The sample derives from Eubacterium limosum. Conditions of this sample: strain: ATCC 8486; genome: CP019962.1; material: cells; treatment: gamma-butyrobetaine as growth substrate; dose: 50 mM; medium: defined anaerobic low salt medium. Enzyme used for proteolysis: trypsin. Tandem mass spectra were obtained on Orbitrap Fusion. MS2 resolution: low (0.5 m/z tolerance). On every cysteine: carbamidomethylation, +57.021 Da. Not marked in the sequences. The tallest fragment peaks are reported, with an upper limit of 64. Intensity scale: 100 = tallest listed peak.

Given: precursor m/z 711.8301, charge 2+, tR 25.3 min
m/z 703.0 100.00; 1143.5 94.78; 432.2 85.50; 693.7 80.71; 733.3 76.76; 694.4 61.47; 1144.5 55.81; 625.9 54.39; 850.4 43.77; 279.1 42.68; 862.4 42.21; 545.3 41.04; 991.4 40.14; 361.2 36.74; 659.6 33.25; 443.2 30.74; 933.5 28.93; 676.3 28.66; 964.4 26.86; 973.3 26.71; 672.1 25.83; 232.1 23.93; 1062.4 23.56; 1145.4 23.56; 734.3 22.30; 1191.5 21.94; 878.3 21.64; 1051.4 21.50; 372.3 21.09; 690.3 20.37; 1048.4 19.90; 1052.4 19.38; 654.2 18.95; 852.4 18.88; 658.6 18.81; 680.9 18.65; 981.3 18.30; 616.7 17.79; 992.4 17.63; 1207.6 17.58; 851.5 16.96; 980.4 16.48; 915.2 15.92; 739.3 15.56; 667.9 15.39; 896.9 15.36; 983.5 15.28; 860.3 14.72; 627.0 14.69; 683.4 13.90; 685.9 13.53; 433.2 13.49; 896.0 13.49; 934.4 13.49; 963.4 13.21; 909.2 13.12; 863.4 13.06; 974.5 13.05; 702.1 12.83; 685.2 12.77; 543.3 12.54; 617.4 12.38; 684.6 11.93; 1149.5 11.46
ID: ATTTDAEGMIAEGR
Chance of being right: 99%
Mods: none
Formula: C56H95N17O24S
Calculated mass: 1421.6457 Da
Error: -0.0 ppm
Explained intensity: 47%
Stretches of unproven order: A1-T2, G13-R14
Annotation:
232.1,y2
361.2,y3
432.2,y4
433.2,y4+i
543.3,b6-18
545.3,y5
625.9,y12^2
676.3,y6
690.3,b7
703.0,precursor-18^2
733.3,y7
734.3,y7+i
860.3,b9-18
862.4,y8
863.4,y8+i
878.3,b9
933.5,y9
934.4,y9+i
963.4,a10
973.3,b10-18
974.5,b10-18+i
991.4,b10
992.4,b10+i
1048.4,y10
1062.4,b11
1149.5,y11
1191.5,b12